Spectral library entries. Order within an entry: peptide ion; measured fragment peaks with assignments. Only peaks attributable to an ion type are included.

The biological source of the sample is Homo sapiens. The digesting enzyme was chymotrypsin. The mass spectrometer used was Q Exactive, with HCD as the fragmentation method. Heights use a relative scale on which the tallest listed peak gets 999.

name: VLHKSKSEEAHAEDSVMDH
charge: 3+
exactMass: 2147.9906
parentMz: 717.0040
* <156.077, 999> y1
* <185.165, 120> a2
* <209.103, 94> internal AH
* <253.092, 81> y2-H2O
* <266.161, 179> internal HK
* <271.104, 336> y2
* <350.218, 462> b3
* <402.144, 184> y3
* <478.314, 166> b4
* <520.708, 209> y9^2
* <555.304, 67> b10^2
* <556.227, 120> y10^2
* <588.246, 83> y5
* <623.829, 218> b11^2
* <646.287, 843> y17^3
* <659.348, 145> b12^2
* <683.983, 127> y18^3
* <684.316, 179> y18^3 13C
* <711.000, 363> precursor-H2O^3
* <728.784, 102> y13^2
* <781.380, 87> b14^2
* <792.832, 89> y14^2
* <793.328, 100> y14^2 13C
* <824.894, 104> b15^2
* <832.315, 230> y7
* <836.351, 312> y15^2
* <865.928, 84> b16-NH3^2
* <874.426, 95> b16^2
* <885.338, 124> y8-H2O
* <891.391, 193> y16-H2O^2
* <900.393, 275> y16^2
* <903.349, 366> y8
* <939.953, 80> b17^2
* <968.919, 109> y17^2
* <969.430, 150> y17^2 13C
* <997.465, 317> b18^2
* <1038.564, 82> b9
* <1109.598, 80> b10
$$$$
Match probability: 99%

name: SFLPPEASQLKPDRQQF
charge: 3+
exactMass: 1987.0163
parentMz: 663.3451
* <120.081, 182> Imm-F
* <166.086, 102> y1
* <183.149, 68> internal LP-CO
* <199.107, 31> internal PE-CO
* <207.113, 490> a2
* <211.144, 29> internal LP
* <227.102, 36> internal PE
* <235.108, 474> b2
* <242.150, 36> internal QL
* <324.154, 26> internal PPE
* <348.193, 52> b3
* <395.696, 36> y6^2
* <482.227, 25> internal PPEAS
* <542.304, 37> b5
* <547.618, 511> y14^3
* <578.308, 57> y4
* <610.285, 33> internal PPEASQ
* <626.319, 31> internal PEASQL
* <659.350, 38> y11^2
* <763.888, 30> y13-NH3^2
* <772.396, 450> y13^2
* <790.383, 334> y6
* <811.921, 26> y14-H2O^2
* <812.412, 65> y14-NH3^2
* <820.923, 999> y14^2
* <877.463, 74> y15^2
* <918.485, 55> y7
* <1031.557, 48> y8
* <1543.773, 26> y13
* <1544.782, 31> y13 13C
$$$$
Match probability: 99%

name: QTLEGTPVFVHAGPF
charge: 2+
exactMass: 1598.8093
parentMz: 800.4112
* <120.081, 187> Imm-F
* <166.086, 132> y1
* <197.128, 88> internal PV
* <202.118, 133> a2
* <209.103, 110> internal HA
* <212.103, 309> b2-H2O
* <213.088, 121> b2-NH3
* <230.114, 366> b2
* <243.133, 224> internal LE
* <263.139, 260> y2
* <300.155, 83> internal LEG
* <320.160, 90> y3
* <325.187, 181> b3-H2O
* <326.170, 149> b3-NH3
* <343.197, 85> b3
* <454.229, 152> b4-H2O
* <485.762, 135> y9^2
* <511.253, 103> b5-H2O
* <528.256, 564> y5
* <580.324, 138> internal PVFVH
* <596.312, 117> b11-H2O^2
* <612.301, 150> b6-H2O
* <613.288, 103> b6-NH3
* <627.326, 143> y6
* <651.359, 282> internal PVFVHA
* <660.340, 70> b13-H2O^2
* <774.393, 273> y7
* <791.405, 278> precursor-H2O^2
* <970.514, 999> y9
* <1054.557, 143> b10-H2O
* <1071.564, 103> y10
* <1110.574, 105> y11-H2O
* <1128.584, 395> y11
* <1239.617, 105> y12-H2O
* <1257.629, 237> y12
* <1370.706, 214> y13
$$$$
Match probability: 99%